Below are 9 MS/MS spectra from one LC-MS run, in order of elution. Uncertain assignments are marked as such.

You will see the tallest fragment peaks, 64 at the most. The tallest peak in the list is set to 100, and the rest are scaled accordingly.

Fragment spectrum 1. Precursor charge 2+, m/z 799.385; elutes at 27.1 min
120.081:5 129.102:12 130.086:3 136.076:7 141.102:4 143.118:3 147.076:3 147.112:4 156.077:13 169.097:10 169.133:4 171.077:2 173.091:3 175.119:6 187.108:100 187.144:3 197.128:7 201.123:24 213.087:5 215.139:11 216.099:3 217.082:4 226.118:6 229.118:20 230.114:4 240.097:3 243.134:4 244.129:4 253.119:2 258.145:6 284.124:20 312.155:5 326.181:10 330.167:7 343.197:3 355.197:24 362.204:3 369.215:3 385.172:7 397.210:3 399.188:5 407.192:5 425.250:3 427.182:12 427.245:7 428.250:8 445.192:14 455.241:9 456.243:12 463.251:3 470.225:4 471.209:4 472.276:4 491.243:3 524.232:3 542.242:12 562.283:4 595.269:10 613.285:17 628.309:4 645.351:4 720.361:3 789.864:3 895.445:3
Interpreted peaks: nothing assigned
Candidate: not identified

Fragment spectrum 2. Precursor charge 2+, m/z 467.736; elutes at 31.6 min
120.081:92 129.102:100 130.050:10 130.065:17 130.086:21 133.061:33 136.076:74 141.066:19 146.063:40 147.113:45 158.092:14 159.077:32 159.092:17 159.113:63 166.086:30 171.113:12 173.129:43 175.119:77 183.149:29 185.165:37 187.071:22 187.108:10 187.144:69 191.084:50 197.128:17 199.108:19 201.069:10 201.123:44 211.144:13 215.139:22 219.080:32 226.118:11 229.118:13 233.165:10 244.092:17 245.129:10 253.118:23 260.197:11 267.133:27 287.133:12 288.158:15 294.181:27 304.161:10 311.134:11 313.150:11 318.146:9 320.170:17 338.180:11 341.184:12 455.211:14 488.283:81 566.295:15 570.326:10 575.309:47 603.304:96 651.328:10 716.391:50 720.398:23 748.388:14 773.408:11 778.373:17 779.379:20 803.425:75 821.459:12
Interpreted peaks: 175.119: y1, 304.161: y2, 488.283: y4, 603.304: y5, 716.391: y6, 803.425: y7, 219.080: b2, 158.092: y1-17, 287.133: y2-17, 201.069: b2-18, 191.084: a2
Candidate: MSLDAIER [firm, 99%]

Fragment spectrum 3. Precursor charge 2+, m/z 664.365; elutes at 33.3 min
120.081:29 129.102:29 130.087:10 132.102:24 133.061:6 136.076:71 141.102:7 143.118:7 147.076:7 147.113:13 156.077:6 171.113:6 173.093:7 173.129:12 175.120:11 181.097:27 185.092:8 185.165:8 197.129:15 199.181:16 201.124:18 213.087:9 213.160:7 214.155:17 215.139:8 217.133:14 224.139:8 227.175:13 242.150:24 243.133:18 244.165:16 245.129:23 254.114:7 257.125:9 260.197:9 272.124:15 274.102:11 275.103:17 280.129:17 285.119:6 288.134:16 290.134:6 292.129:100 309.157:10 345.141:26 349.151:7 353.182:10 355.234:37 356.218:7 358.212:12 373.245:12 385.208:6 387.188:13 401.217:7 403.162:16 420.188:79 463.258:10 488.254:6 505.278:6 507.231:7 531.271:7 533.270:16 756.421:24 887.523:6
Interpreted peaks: nothing assigned
Candidate: unknown

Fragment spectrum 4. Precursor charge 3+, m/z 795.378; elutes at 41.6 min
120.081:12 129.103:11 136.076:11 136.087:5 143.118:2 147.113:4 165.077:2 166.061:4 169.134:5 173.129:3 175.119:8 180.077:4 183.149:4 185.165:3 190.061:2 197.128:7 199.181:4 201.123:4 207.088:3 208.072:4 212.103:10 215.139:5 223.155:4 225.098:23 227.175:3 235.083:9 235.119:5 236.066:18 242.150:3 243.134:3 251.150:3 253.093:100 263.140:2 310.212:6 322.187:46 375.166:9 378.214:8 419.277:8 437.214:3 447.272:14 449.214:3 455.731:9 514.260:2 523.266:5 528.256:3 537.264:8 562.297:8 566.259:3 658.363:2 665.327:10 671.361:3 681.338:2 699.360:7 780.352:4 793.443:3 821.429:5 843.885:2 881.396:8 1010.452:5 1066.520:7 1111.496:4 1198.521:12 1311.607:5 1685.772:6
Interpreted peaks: 175.119: y1, 322.187: y2, 437.214: y3, 566.259: y4, 665.327: y5, 780.352: y6, 881.396: y7, 1010.452: y8, 1111.496: y9, 1198.521: y10, 1311.607: y11, 1685.772: y14, 1066.520: y18(2+), 253.093: b2, 449.214: b4, 562.297: b5, 699.360: b6, 455.731: b8(2+), 537.264: b9(2+), 235.083: b2-18, 681.338: b6-18, 528.256: b9-18(2+), 225.098: a2, 671.361: a6, 169.134: int(PV-28), 173.129: int(LS-28), 197.128: int(PV), 201.123: int(LS), 212.103: int(PN), 223.155: int(IH-28), 235.119: int(HP), 251.150: int(IH), 310.212: int(PVI), 375.166: int(PNY), 447.272: int(HPVI), 658.363: int(PVIHPN), 120.081: F immonium, 136.076: Y immonium
Candidate: DHPVIHPNYLSTETDVEDFR [firm, 99%]

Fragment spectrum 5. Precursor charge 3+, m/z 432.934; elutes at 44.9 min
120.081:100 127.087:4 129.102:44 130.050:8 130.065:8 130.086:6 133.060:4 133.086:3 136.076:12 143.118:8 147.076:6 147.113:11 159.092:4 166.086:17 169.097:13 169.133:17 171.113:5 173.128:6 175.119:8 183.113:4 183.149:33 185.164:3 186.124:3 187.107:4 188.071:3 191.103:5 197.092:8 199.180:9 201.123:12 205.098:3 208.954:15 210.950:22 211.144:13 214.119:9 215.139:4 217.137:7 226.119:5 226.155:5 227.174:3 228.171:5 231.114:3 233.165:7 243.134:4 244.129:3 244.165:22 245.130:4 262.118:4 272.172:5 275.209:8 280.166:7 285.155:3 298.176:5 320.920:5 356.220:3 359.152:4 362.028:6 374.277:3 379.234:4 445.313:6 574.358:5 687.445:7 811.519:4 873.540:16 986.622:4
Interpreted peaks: 147.113: y1, 275.209: y2, 374.277: y3, 445.313: y4, 574.358: y5, 687.445: y6, 873.540: y8, 986.622: y9, 214.119: b2, 129.102: y1-18, 130.086: y1-17, 197.092: b2-17, 186.124: a2
Candidate: VNPLSVLEAVKK [good, 90%]

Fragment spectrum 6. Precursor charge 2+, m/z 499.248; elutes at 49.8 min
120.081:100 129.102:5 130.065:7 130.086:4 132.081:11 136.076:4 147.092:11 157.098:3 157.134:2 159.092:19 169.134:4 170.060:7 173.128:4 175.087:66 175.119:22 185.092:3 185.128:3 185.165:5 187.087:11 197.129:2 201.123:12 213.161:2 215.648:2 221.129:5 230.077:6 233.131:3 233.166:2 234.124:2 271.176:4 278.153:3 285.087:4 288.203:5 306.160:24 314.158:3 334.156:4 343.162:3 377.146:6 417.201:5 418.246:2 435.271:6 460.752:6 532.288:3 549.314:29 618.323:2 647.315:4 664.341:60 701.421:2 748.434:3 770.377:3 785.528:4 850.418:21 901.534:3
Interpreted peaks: 175.119: y1, 288.203: y2, 435.271: y3, 549.314: y4, 664.341: y5, 850.418: y6, 334.156: b2, 271.176: y2-17, 418.246: y3-17, 532.288: y4-17, 647.315: y5-17, 417.201: y6-17(2+), 306.160: a2, 230.077: int(DN), 377.146: int(DNF), 120.081: F immonium, 159.092: W immonium
Candidate: FWDNFLR [firm, 99%]

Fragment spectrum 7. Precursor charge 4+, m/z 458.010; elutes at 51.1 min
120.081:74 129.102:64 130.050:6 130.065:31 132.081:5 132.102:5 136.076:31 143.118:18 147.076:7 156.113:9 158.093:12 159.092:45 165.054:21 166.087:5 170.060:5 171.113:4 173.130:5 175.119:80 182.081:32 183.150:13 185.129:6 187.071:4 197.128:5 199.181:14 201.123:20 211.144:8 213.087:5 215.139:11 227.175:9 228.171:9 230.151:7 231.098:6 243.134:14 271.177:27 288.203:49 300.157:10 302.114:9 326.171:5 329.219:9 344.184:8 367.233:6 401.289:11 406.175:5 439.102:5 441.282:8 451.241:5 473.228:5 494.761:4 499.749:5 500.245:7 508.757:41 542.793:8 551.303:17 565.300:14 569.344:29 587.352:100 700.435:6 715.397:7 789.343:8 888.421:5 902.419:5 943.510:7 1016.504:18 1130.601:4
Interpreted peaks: 175.119: y1, 288.203: y2, 401.289: y3, 587.352: y5, 700.435: y6, 228.171: b2, 329.219: b3, 715.397: b6, 451.241: b7(2+), 1016.504: b8, 508.757: b8(2+), 565.300: b9(2+), 158.093: y1-17, 271.177: y2-17, 441.282: y4-17, 569.344: y5-18, 211.144: b2-17, 499.749: b8-18(2+), 500.245: b8-17(2+), 143.118: int(GL-28), 171.113: int(GL), 173.130: int(VT-28), 187.071: int(EG), 199.181: int(II-28), 201.123: int(VT), 215.139: int(IE-28), 227.175: int(II), 230.151: int(TK), 243.134: int(IE), 300.157: int(IEG), 302.114: int(WD), 159.092: W immonium
Candidate: KVTKEEWDIIEGLIR [firm, 99%]

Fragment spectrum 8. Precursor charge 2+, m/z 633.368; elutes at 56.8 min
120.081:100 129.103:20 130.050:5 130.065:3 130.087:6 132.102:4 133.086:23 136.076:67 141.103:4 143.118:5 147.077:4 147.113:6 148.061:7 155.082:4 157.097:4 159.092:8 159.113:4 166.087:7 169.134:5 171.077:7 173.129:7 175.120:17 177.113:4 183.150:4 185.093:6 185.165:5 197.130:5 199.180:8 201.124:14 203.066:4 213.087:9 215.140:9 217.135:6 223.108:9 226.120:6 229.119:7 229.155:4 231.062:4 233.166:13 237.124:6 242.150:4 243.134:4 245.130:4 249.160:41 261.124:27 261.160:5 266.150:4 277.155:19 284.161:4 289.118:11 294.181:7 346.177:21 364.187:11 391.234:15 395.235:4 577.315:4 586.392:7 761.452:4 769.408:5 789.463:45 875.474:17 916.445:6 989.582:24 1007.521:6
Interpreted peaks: 175.120: y1, 789.463: y7, 395.235: y7(2+), 989.582: y9, 277.155: b2, 364.187: b3, 346.177: b3-18, 249.160: a2, 157.097: int(PS-28), 173.129: int(LS-28), 185.093: int(PS), 201.124: int(LS), 233.166: int(IF-28), 261.160: int(IF), 266.150: int(PSV-18), 284.161: int(PSV), 120.081: F immonium, 136.076: Y immonium
Candidate: YLSLPSVIFAR [good, 85%]; or something else [speculative, 15%]

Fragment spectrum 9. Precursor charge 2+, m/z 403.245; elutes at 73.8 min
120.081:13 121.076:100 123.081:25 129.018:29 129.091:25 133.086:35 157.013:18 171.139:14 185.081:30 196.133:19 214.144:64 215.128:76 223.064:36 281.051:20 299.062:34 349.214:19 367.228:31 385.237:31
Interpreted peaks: nothing assigned
Candidate: none found

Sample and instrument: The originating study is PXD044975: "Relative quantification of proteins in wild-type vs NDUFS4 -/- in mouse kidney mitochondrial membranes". The sample originates from Mus musculus. Sample details: material: kidney mitochondrial membranes; genotype: Ndufs4 knockout (-/-); health: Leigh syndrome model; time: age 4-5 weeks. Protease for the digest: trypsin. MS2 spectra: HCD, acquired on Q Exactive HF.